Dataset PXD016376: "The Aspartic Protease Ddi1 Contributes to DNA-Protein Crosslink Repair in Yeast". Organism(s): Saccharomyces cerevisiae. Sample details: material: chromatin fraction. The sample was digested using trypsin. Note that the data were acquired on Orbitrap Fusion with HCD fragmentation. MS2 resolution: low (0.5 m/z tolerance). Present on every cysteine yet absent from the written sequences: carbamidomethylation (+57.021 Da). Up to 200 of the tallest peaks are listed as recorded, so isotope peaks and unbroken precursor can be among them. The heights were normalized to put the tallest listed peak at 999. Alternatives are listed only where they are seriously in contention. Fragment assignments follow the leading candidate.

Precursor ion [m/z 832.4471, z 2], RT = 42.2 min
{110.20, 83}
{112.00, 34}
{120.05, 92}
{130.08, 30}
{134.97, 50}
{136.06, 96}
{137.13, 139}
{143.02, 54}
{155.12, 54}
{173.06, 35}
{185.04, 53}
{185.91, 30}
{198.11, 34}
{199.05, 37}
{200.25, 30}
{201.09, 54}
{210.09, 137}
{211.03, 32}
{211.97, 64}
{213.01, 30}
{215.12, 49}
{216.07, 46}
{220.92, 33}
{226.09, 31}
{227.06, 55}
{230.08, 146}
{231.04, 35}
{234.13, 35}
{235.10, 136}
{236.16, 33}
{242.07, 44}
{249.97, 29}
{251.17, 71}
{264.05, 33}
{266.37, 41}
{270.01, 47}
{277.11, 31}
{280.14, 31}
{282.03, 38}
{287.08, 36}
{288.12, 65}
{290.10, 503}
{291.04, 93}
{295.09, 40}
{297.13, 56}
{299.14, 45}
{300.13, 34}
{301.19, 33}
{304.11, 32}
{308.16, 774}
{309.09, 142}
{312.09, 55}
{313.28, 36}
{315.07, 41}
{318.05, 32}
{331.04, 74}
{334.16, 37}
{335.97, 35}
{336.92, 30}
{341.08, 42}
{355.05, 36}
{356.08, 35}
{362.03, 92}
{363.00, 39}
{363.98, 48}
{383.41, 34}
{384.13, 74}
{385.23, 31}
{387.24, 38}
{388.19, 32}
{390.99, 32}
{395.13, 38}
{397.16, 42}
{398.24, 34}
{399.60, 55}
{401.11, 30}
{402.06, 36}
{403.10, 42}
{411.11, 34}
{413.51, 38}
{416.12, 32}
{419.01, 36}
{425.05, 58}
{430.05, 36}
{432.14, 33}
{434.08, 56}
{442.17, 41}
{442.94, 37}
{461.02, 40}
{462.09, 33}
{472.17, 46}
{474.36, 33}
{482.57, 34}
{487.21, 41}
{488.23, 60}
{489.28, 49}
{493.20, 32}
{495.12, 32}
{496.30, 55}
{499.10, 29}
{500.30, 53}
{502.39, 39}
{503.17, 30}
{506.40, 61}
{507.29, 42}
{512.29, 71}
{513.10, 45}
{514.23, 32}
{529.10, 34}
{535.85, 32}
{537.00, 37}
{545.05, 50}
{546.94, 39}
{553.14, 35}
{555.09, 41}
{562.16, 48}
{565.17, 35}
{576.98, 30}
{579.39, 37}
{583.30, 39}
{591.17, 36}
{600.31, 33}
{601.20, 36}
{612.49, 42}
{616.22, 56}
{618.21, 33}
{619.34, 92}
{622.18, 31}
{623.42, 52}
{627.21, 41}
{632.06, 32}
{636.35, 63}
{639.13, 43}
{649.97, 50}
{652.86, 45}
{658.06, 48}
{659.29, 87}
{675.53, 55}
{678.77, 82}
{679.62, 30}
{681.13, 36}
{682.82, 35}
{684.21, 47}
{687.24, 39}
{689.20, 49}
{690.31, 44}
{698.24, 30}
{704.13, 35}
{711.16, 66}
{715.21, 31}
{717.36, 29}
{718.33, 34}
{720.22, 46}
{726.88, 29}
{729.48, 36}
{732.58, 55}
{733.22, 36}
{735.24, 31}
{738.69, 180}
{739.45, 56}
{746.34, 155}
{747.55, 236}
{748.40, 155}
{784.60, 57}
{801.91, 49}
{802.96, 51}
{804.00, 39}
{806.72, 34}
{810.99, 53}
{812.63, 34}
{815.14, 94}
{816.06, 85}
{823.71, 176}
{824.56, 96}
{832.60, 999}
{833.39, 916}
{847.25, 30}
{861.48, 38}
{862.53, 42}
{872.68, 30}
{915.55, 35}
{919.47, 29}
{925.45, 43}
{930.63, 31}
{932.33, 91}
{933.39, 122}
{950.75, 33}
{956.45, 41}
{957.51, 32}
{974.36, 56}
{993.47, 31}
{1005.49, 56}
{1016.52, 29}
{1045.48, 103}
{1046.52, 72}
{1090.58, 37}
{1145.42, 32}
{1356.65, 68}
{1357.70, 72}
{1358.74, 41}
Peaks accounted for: 155.12 y1 +K[Label:13C(6)15N(2)], 226.09 y2 +A, 297.13 y3 +A, 384.13 y4 +S, 512.29 y5 +Q, 659.29 y6 +F, 746.34 y7 +S, 932.33 y9 +AD, 1045.48 y10 +I, 1356.65 y13 +PTI, 678.77 y13^2+, 747.55 y14^2+ +H, 308.16 b3 +GIH, 619.34 b6 +PTI, 1005.49 b10, 137.13 y1-H2O, 290.10 b3-H2O, 387.24 b4-H2O, 488.23 b5-H2O, 143.02 a2, 823.71 p-H2O^2+, 110.20 immonium H, 120.05 immonium F, 1046.52 y10 isotope, 1357.70 y13 isotope
Matches: {"GIHPTIIADSFQSAAK[Label:13C(6)15N(2)]": "firm"}
Mods: a heavy SILAC label on K16 | Elemental formula: C68[13C]6H118N18[15N]2O23 | Calculated mass: 1662.8821 Da | Error: -1.5 ppm | Bond coverage: 11 of 15 | From protein: T-complex protein 1 subunit delta (CCT4, P39078) | Location: 114-129 | Neutral mass: 1662.880 Da | Stretches of unproven order: G1-I2, P4-I6, A8-D9